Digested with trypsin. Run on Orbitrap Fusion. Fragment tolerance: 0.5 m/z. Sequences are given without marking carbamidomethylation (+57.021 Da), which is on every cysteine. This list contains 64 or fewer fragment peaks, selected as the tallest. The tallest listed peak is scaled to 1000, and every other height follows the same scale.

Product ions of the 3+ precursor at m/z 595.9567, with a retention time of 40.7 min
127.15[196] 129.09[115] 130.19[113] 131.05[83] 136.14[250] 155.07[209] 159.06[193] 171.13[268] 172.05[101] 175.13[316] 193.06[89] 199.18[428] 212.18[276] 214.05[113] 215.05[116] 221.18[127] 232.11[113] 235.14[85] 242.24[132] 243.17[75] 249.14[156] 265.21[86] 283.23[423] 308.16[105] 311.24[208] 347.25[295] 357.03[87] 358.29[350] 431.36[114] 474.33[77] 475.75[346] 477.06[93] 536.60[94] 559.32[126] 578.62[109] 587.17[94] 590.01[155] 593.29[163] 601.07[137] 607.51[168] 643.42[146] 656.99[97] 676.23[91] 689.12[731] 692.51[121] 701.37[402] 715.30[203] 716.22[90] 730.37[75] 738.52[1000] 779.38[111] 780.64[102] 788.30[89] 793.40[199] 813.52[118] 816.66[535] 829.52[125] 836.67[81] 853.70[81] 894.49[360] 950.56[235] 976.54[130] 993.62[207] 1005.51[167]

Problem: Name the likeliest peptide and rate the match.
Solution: GPGVVYGYYDRPDATR
Reliability: very high, 99%
Also possible: -

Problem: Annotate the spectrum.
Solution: 175.13 = y1 | 347.25 = y3 | 559.32 = y5 | 715.30 = y6 | 358.29 = y6++ | 993.62 = y8 | 607.51 = y10++ | 689.12 = y11++ | 738.52 = y12++ | 816.66 = y14++ | 155.07 = b2 | 212.18 = b3 | 311.24 = b4 | 793.40 = b8 | 536.60 = b10++ | 127.15 = a2 | 283.23 = a4 | 590.01 = p-H2O+++ | 136.14 = imm(Y) | 716.22 = y6 isotope

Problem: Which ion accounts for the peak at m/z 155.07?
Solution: The signal at m/z 155.07 corresponds to b2, namely the first 2 residues (GP), charge 1+.